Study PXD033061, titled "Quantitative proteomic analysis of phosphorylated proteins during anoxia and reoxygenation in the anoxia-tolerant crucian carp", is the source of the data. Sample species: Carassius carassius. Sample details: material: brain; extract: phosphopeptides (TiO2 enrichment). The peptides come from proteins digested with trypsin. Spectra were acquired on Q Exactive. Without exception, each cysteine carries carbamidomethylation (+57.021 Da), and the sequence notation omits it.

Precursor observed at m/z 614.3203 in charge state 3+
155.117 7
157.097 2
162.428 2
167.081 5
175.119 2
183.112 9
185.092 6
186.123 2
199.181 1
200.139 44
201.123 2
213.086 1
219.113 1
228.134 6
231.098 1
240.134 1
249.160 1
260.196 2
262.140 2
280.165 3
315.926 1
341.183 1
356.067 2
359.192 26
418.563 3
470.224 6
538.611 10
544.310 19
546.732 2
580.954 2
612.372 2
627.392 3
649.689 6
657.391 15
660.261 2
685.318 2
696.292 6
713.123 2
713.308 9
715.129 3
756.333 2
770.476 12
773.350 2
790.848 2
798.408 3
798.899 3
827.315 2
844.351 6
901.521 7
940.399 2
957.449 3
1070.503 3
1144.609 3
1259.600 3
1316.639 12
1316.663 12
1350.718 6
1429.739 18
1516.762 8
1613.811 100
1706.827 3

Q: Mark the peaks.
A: 262.140 is y2, 359.192 is y3, 544.310 is y5, 657.391 is y6, 770.476 is y7, 901.521 is y8, 1144.609 is y10, 1316.663 is y12, 1429.739 is y13, 1516.762 is y14, 1613.811 is y15, 538.611 is y15^3, 228.134 is b2, 341.183 is y3-H2O, 798.408 is y15-H2O^2, 798.899 is y15-NH3^2, 200.139 is a2, 157.097 is internal-PS-CO, 167.081 is internal-PS-H2O, 183.112 is internal-SL-H2O, 185.092 is internal-PS, 186.123 is internal-GK, 201.123 is internal-SL, 213.086 is internal-PD, 470.224 is internal-PSLGD

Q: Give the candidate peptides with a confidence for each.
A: NLPSLGDNEMLIGKPDK (99%)